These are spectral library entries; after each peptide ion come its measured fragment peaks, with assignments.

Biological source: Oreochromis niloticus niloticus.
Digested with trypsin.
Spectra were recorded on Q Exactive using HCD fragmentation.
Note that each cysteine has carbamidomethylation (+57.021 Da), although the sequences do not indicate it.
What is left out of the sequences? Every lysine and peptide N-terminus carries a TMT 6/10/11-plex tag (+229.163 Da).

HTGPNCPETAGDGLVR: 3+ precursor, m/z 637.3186
	110.072; 0.22 imm(H)
	133.043; 0.58 imm(C(cam))
	175.119; 0.48 y1
	199.108; 0.29 internal PE-CO
	212.103; 0.24 internal PN
	227.103; 0.37 internal PE
	230.170; 0.98 tag ion
	248.181; 0.22
	257.161; 0.12 y2-NH3
	310.140; 0.14 internal PET-H2O
	328.151; 0.15 internal PET
	339.235; 0.12 a1
	345.198; 0.15
	346.189; 0.21
	354.704; 0.27
	367.230; 0.58 b1
	368.701; 0.83 b5(2+)
	376.276; 0.21
	377.214; 0.36
	403.212; 0.41
	424.250; 0.16
	426.206; 0.23
	429.228; 0.13
	434.719; 0.36
	444.294; 1.00 y4
	448.717; 0.47 b6(2+)
	468.278; 0.34 b2
	525.299; 0.71 b3
	616.343; 0.48 y6
	687.380; 0.52 y7
	736.396; 0.63 b5
	788.428; 0.74 y8
	805.416; 0.17
	868.431; 0.21 a6
	896.425; 0.17 b6
	899.459; 0.17 y9-H2O
	917.471; 0.29 y9
	1014.523; 0.92 y10
	1116.524; 0.24
	1118.530; 0.25
Match probability: 99%

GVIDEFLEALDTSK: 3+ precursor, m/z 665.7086
	102.055; 0.17 imm(E)
	110.071; 0.07
	120.081; 1.00 imm(F)
	136.076; 0.16
	147.076; 0.08
	157.133; 0.08
	159.091; 0.05
	201.087; 0.06 internal EA
	215.139; 0.05 internal LE-CO
	218.113; 0.05
	229.118; 0.04 internal ID
	230.170; 0.31 tag ion
	243.134; 0.15 internal LE
	248.180; 0.06
	284.139; 0.06
	343.254; 0.05
	376.275; 0.37 y1
	386.259; 0.09 b2
	445.744; 0.07
	456.338; 0.06
	463.307; 0.29 y2
	499.344; 0.08 b3
	502.287; 0.05
	564.355; 0.32 y3
	569.422; 0.08
	586.376; 0.06 a4
	614.371; 0.24 b4
	661.372; 0.10 y4-H2O
	668.490; 0.12
	679.382; 0.38 y4
	685.443; 0.05
	715.419; 0.05 a5
	743.413; 0.61 b5
	792.466; 0.12 y5
	831.554; 0.08
	862.486; 0.09 a6
	863.497; 0.10 y6
	890.481; 0.61 b6
	1003.566; 0.10 b7
	1132.608; 0.08 b8
Match probability: 99%

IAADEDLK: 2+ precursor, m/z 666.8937
	100.113; 0.33
	101.072; 0.08
	102.056; 0.10 imm(E)
	110.072; 0.36
	115.087; 0.10
	120.081; 0.21
	133.043; 0.06
	136.076; 0.31
	159.092; 0.09
	159.134; 0.07
	173.129; 0.07
	173.150; 0.07
	175.119; 0.14
	175.157; 0.07
	176.160; 0.08
	188.160; 0.07
	226.119; 0.09
	230.171; 1.00 tag ion
	248.181; 0.20
	315.260; 0.12 a1
	343.255; 0.14 b1
	359.030; 0.14
	376.277; 0.47 y1
	433.297; 0.10
	477.326; 0.07
	489.362; 0.24 y2
	516.266; 0.07
	584.312; 0.13
	600.355; 0.09 b4
	648.345; 0.12
	760.396; 0.08
	773.367; 0.11
	844.424; 0.12 b6
	990.533; 0.08 y7
	1175.549; 0.06
	1175.656; 0.09
	1176.536; 0.11
	1177.559; 0.07
	1177.658; 0.11
	1206.620; 0.07
Match probability: 95%

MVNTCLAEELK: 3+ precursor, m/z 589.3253
	102.055; 0.14 imm(E)
	110.071; 0.27
	116.017; 0.12
	120.081; 1.00
	133.043; 0.40 imm(C(cam))
	136.076; 0.28
	158.092; 0.12
	159.091; 0.13
	171.076; 0.11
	175.119; 0.72
	201.087; 0.13
	230.170; 0.82 tag ion
	248.180; 0.38
	317.202; 0.16
	329.182; 0.13
	337.696; 0.16
	359.212; 0.11
	361.210; 0.14 b1
	363.693; 0.26
	376.275; 0.99 y1
	421.255; 0.51
	430.286; 0.23
	451.266; 0.19
	460.279; 0.19 b2
	489.360; 0.44 y2
	529.318; 0.19
	574.322; 0.25 b3
	618.402; 0.26 y3
	667.341; 0.17
	675.369; 0.19 b4
	705.343; 0.21
	744.391; 0.27
	747.445; 0.18 y4
	757.429; 0.56
	807.403; 0.11 a5
	818.482; 0.16 y5
	835.400; 0.32 b5
	904.498; 0.14
	1020.552; 0.17
	1021.554; 0.17
Match probability: 99%

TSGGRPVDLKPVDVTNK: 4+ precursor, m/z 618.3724
	110.072; 0.12
	115.087; 0.10
	120.081; 0.08
	136.076; 0.09
	169.134; 0.14
	176.160; 0.08
	230.171; 0.86 tag ion
	248.181; 0.22
	312.156; 0.14 internal PVD
	330.704; 0.08
	344.701; 0.56 b5(2+)
	376.277; 0.37 y1
	490.320; 0.20 y2
	490.633; 0.08 b10(3+)
	500.276; 0.62 b8(2+)
	546.676; 0.10
	549.321; 0.08
	586.378; 0.08 internal DLK
	591.368; 0.29 y3
	594.016; 0.11
	594.350; 1.00 b13(3+)
	607.615; 0.10
	613.867; 0.09 parent-H2O(4+)
	614.118; 0.16 parent-NH3(4+)
	627.373; 0.10 b14(3+)
	671.370; 0.20 b5-NH3
	690.437; 0.50 y4
	699.402; 0.09
	736.468; 0.28 y9(2+)
	747.773; 0.08
	748.107; 0.14
	766.111; 0.11
	771.451; 0.30
	771.785; 0.59
	782.502; 0.11 internal PVDLK
	805.464; 0.13 y5
	812.961; 0.08
	891.022; 0.09 b13(2+)
	892.041; 0.22 y12(2+)
	1001.586; 0.22 y7
Match probability: 99%

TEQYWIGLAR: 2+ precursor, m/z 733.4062
	102.056; 0.14 imm(E)
	110.072; 0.72
	112.088; 0.09 imm(R-NH3)
	116.071; 0.08
	120.081; 0.18
	136.076; 0.68 imm(Y)
	155.082; 0.08
	158.093; 0.14 y1-NH3
	159.092; 0.27 imm(W)
	173.150; 0.08
	175.119; 0.62 y1
	183.150; 0.21
	188.160; 0.09
	211.145; 0.09
	229.130; 0.11 y2-NH3
	230.171; 1.00 tag ion
	235.119; 0.13
	248.181; 0.49
	293.113; 0.08
	303.224; 0.08 a1
	315.260; 0.10
	331.218; 0.13 b1
	343.255; 0.23
	376.276; 0.36
	416.262; 0.10 y4
	460.262; 0.11 b2
	471.314; 0.12
	472.325; 0.11
	588.321; 0.19 b3
	706.438; 0.27
	723.391; 0.12 a4
	724.895; 0.09 parent-NH3(2+)
	742.429; 0.08
	751.385; 0.29 b4
	937.464; 0.16 b5
	1006.549; 0.09 y8
	1107.570; 0.13 b7
	1236.638; 0.11
	1308.680; 0.23
	1309.675; 0.27
Match probability: 99%